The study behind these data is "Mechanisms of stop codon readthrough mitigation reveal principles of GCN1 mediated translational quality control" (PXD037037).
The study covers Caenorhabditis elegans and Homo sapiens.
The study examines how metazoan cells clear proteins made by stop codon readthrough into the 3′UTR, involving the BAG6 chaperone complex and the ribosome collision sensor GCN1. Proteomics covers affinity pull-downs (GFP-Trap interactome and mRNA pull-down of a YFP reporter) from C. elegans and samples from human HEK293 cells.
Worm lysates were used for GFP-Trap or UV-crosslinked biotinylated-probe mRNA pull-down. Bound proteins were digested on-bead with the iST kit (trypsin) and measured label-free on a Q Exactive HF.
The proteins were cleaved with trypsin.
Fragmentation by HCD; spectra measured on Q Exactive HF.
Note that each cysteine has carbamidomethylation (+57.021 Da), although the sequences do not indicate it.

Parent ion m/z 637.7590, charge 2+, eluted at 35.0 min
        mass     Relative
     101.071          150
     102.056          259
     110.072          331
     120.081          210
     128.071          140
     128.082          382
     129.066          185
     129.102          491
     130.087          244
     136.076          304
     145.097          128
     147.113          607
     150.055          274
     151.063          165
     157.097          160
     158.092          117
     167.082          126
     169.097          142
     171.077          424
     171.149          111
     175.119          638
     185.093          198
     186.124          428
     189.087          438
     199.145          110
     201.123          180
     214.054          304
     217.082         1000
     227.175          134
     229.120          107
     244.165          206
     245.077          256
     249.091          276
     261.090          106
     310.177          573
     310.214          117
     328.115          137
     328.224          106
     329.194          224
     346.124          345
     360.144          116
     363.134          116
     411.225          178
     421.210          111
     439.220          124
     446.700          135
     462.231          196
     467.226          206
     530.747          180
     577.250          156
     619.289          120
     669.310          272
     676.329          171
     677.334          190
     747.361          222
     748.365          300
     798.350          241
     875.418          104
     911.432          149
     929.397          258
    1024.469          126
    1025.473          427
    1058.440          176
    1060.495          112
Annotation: y1 +K at 147.113; y2 +Y at 310.177; y3 +E at 439.220; y5 +TE at 669.310; y6 +E at 798.350; y7 +M at 929.397; y8 +E at 1058.440; b2 +TD at 217.082; b3 +E at 346.124; y1-H2O at 129.102; y1-NH3 at 130.087; y3-H2O at 421.210; b3-H2O at 328.115; a2 at 189.087; imm. E at 102.056; imm. Y at 136.076
Peptide matches:
- TDEMETEEYK (near certain)
Chemical formula: C52H79N11O24S; Calculated monoisotopic mass: 1273.5020 Da; Mass error: +1.1 ppm; Intensity explained: 37%; Source protein: Pescadillo homolog (lpd-7, Q95Y89); Measured neutral mass: 1273.503 Da; Order not fixed by the main ion series: T1-D2, T6-E7